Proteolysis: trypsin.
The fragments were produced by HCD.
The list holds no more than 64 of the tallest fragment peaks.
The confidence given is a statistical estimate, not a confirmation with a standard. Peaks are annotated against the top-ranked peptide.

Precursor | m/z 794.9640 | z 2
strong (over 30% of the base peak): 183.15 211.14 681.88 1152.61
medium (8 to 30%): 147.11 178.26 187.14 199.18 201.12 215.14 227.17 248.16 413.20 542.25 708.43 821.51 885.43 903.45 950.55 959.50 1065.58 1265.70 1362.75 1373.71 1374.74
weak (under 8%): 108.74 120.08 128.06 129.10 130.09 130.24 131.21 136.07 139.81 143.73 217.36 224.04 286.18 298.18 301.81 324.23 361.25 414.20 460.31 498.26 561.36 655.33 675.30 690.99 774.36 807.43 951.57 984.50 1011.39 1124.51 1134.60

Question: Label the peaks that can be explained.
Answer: y_1 147.11 | y_2 248.16 | y_3 361.25 | y_4 460.31 | y_5 561.36 | y_6 708.43 | y_7 821.51 | y_8 950.55 | y_9 1065.58 | y_10 1152.61 | y_11 1265.70 | y_12 1362.75 | y_12^2 681.88 | b_2 227.17 | b_3 324.23 | y_1-H2O 129.10 | y_1-NH3 130.09 | y_10-H2O 1134.60 | a_2 199.18 | LP-CO internal 183.15 | LT-CO internal 187.14 | IS internal 201.12 | LP internal 211.14 | LT internal 215.14 | PIS internal 298.18 | PISD internal 413.20 | PISDE internal 542.25 | PISDEL internal 655.33 | immonium F 120.08

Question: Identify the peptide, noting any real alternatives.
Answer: ILPISDELFTVLTK [confident, 99%]